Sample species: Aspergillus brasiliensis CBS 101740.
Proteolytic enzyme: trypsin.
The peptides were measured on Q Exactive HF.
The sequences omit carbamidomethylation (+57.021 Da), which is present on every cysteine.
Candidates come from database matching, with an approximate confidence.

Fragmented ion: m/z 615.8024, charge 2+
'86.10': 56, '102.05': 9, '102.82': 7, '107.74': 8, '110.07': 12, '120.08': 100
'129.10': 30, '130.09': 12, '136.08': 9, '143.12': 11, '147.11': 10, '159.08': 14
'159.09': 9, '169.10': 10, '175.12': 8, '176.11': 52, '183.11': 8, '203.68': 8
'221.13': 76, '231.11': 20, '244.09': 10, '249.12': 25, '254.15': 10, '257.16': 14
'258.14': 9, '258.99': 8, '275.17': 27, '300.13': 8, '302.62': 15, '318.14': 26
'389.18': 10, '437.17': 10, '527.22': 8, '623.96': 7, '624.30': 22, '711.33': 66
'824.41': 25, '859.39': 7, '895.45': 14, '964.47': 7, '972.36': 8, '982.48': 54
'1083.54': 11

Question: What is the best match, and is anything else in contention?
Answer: FTSALSSFDQK (prob. 99%)

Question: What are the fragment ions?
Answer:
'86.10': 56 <imm L/I>, '102.05': 9 <none>, '102.82': 7 <none>, '107.74': 8 <none>, '110.07': 12 <none>, '120.08': 100 <imm F>
'129.10': 30 <y1-H2O>, '130.09': 12 <y1-NH3>, '136.08': 9 <none>, '143.12': 11 <none>, '147.11': 10 <y1>, '159.08': 14 <int(SA)>
'159.09': 9 <none>, '169.10': 10 <none>, '175.12': 8 <none>, '176.11': 52 <none>, '183.11': 8 <none>, '203.68': 8 <none>
'221.13': 76 <a2>, '231.11': 20 <b2-H2O>, '244.09': 10 <int(DQ)>, '249.12': 25 <b2>, '254.15': 10 <none>, '257.16': 14 <y2-H2O>
'258.14': 9 <y2-NH3>, '258.99': 8 <none>, '275.17': 27 <y2>, '300.13': 8 <none>, '302.62': 15 <none>, '318.14': 26 <b3-H2O>
'389.18': 10 <b4-H2O>, '437.17': 10 <none>, '527.22': 8 <none>, '623.96': 7 <none>, '624.30': 22 <y5>, '711.33': 66 <y6>
'824.41': 25 <y7>, '859.39': 7 <none>, '895.45': 14 <y8>, '964.47': 7 <y9-H2O>, '972.36': 8 <none>, '982.48': 54 <y9>
'1083.54': 11 <none>

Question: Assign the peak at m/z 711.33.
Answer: The identity of the m/z 711.33 peak is y6: the last 6 residues (SSFDQK), charge 1+.

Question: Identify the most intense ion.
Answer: The ion observed at m/z 120.08 is imm F. It represents the immonium ion of phenylalanine.

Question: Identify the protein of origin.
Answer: RRM domain-containing protein (ASPBRDRAFT_43218, A0A1L9UJI4), residues 147 to 157.